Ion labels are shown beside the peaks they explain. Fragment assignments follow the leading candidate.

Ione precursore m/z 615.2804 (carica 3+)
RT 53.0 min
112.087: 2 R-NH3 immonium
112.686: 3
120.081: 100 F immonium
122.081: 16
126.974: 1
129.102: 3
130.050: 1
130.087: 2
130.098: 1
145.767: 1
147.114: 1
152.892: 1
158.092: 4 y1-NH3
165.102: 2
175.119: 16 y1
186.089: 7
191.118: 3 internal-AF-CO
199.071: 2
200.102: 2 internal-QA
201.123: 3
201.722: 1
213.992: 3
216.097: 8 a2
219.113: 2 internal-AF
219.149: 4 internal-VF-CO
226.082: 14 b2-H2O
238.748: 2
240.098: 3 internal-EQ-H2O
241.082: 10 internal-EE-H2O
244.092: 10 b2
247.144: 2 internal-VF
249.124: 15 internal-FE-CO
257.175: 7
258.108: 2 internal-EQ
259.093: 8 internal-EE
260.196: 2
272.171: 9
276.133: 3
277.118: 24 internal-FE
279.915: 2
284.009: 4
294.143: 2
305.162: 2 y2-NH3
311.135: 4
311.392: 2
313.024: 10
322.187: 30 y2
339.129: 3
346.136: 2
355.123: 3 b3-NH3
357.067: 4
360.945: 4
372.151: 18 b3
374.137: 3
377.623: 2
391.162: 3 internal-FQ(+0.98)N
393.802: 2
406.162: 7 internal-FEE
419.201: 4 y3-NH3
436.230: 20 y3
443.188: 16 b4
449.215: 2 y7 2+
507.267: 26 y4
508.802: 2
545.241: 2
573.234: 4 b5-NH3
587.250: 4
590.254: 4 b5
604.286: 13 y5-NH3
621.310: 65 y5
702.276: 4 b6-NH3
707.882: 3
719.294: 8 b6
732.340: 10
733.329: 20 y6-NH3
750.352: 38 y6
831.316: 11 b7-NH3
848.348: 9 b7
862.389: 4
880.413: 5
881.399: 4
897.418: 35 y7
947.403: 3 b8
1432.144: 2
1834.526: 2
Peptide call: NEQAFEEVFQ(+0.98)NANFR (0.98)
Modified residues: deamidation on Q10 | Molecular formula: C81H114N22O28 | Monoisotopic mass: 1842.8173 Da | Intensity explained: 79% | Cleavages seen: 13 of 14 | Source protein: Replication protein A 70 kDa DNA-binding subunit (RPA1, P27694) | Organism: Homo sapiens | Observed mass: 1842.819 Da

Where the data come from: Sample origin: Homo sapiens. Proteins were cut into peptides with trypsin. Which fragmentation method? HCD.